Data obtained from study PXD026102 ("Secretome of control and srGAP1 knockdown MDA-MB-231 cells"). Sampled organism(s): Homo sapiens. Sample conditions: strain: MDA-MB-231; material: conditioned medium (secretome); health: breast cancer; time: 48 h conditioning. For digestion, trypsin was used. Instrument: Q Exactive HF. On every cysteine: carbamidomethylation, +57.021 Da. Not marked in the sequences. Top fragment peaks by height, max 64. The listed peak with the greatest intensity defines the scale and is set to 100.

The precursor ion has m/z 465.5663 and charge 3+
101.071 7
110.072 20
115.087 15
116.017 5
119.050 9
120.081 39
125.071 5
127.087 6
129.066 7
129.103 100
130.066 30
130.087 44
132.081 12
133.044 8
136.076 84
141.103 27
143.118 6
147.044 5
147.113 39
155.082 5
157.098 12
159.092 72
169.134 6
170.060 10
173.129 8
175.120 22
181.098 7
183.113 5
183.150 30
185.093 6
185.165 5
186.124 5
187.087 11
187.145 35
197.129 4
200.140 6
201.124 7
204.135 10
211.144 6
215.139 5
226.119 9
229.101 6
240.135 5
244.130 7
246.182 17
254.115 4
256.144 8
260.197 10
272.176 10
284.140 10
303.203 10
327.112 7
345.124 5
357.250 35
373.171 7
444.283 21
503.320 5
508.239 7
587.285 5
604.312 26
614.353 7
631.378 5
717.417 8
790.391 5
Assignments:
mz,ion
129.10,y_1-H2O
136.08,immonium Y
159.09,immonium W
130.09,y_1-NH3
147.11,y_1
357.25,y_3
604.31,y_5
444.28,y_4
260.20,y_2
133.04,immonium C(cam)
508.24,b_4
327.11,int CSP-H2O
345.12,int CSP
790.39,y_6
587.29,b_5-H2O
Suggested sequence: YKDTPWCSPIK
Estimated confidence: almost certain
Mods: only the fixed ones
Monoisotopic mass: 1393.6700 Da
Share of listed intensity explained: 48%
Cleavages seen: 7 of 10
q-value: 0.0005
Source protein: Sushi repeat-containing protein SRPX (SRPX, P78539)
Position in protein: 51-61
Protein's organism: Homo sapiens